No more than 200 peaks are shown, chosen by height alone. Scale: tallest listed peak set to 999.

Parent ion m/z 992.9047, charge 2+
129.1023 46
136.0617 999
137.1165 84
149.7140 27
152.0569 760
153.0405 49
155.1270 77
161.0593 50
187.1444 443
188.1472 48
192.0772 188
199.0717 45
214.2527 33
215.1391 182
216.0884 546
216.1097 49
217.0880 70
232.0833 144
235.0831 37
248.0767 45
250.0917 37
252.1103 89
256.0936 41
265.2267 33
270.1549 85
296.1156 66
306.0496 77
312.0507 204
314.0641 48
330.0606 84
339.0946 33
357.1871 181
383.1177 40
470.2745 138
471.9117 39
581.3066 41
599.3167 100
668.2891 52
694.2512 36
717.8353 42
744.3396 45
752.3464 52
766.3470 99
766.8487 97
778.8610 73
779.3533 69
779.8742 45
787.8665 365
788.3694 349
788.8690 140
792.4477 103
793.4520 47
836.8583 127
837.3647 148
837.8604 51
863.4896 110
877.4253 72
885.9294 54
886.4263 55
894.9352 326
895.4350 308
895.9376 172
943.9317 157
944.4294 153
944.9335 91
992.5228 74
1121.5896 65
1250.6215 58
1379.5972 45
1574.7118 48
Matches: {"TIAS[Phospho]DS[Phospho]EEEAGK[Label:13C(6)15N(2)]ELSDK[Label:13C(6)15N(2)]": "99%"}
Mods: phosphorylation on S4, phosphorylation on S6, a heavy SILAC label on K12 and a heavy SILAC label on K17; Formula: C61[13C]12H123N15[15N]4O40P2; Explained intensity: 28%; Cleavages seen: 10 of 16; Protein match: Protein IWS1 homolog (IWS1, Q96ST2); Protein positions: 435-451; Species: Homo sapiens; Measured neutral mass: 1983.795 Da; Order taken from the database: T1-I2, A3-S6, G11-K12
What each peak is: 155.1270 [y1], 270.1549 [y2], 357.1871 [y3], 470.2745 [y4], 599.3167 [y5], 792.4477 [y7], 863.4896 [y8], 1121.5896 [y10], 1250.6215 [y11], 215.1391 [b2], 137.1165 [y1-H2O], 581.3066 [y5-H2O], 717.8353 [y13-H3PO4^2], 836.8583 [y15-H3PO4^2], 187.1444 [a2], 943.9317 [p-H3PO4^2], 188.1472 [a2 iso1], 793.4520 [y7 iso1], 837.3647 [y15-H3PO4^2 iso1], 837.8604 [y15-H3PO4^2 iso2], 944.4294 [p-H3PO4^2 iso1], 944.9335 [p-H3PO4^2 iso2]

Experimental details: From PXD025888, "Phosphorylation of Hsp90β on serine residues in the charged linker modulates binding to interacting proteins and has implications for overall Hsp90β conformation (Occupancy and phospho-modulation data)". The sample was taken from Homo sapiens. Note that the instrument was Orbitrap Fusion.